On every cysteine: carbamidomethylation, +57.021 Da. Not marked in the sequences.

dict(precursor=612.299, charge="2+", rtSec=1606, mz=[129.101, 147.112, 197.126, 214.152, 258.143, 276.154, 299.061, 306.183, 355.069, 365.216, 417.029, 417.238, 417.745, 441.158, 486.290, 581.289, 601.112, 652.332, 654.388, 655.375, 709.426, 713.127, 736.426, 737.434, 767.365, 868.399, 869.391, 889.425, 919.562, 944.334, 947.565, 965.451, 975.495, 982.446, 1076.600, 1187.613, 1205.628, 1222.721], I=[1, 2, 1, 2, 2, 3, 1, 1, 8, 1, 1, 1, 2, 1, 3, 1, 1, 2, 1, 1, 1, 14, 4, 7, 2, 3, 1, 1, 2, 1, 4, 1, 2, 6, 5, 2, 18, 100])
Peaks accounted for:
ion	m/z
y1-H2O	129.101
y1	147.112
a2	214.152
y3	365.216
y5	581.289
y6	652.332
y8	868.399
y9	982.446
First choice: QLNTDASEFAK - 90%
Modified residues: none; Chemical formula: C52H82N14O20; Theoretical neutral mass: 1222.5830 Da; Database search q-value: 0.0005; Protein: GH05836p (Dmel\CG10139, Q7K5M2); Residues: 194-204; Taxon: Drosophila melanogaster; Precursor neutral mass: 1222.583 Da; Order not shown by the fragments: Q1-L2, T4-D5, S7-E8, F9-A10

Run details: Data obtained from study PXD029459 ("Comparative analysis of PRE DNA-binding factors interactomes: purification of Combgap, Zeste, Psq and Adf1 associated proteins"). This sample is of Drosophila melanogaster origin. Sample conditions: strain: S2 cells; material: nuclear extract; extract: immunoprecipitation eluate. The protein sample was treated with trypsin for digestion. Data were collected on Orbitrap Fusion Lumos.